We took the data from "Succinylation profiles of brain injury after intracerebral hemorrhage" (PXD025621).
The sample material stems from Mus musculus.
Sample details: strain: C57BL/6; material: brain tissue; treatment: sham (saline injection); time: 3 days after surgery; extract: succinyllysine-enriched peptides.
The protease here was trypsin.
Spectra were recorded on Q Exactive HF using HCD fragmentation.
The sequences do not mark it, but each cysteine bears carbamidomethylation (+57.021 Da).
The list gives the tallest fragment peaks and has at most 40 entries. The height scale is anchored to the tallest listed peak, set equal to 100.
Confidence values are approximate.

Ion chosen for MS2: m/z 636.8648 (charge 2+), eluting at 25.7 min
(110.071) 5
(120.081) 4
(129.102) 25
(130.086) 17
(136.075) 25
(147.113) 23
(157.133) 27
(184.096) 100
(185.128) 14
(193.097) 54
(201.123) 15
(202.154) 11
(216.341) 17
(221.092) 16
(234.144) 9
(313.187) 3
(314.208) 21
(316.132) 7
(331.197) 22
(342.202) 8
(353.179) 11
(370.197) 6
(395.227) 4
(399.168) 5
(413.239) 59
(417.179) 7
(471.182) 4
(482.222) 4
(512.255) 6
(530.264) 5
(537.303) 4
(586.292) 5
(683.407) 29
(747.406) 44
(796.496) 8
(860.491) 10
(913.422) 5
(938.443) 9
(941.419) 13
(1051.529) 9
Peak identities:
m/z 147.113: y1+ +K
m/z 747.406: y7+
m/z 860.491: y8+ +I
m/z 185.128: b2+ +AL
m/z 413.239: b3+ +K[Succinyl]
m/z 129.102: y1-H2O+
m/z 130.086: y1-NH3+
m/z 201.123: y2-NH3+
m/z 314.208: y3-NH3+
m/z 683.407: y7-CH4SO+
m/z 796.496: y8-CH4SO+
m/z 395.227: b3-H2O+
m/z 157.133: a2+
m/z 316.132: PAM[Oxidation] internal
m/z 417.179: PAM[Oxidation]T internal
m/z 530.264: PAM[Oxidation]TI internal
Rank 1: ALK[Succinyl]IPAM[Oxidation]TIAK
Confidence: probable, 90%
Modified residues: succinylation on K3 and oxidation on M7
Monoisotopic mass: 1271.7159 Da
Precursor error: -0.7 ppm
Explained intensity: 47%
Cleavages seen: 4 of 10
From protein: 60 kDa heat shock protein, mitochondrial (Hspd1, P63038)
Residues: 471-481
Species: Mus musculus
Observed mass: 1271.715 Da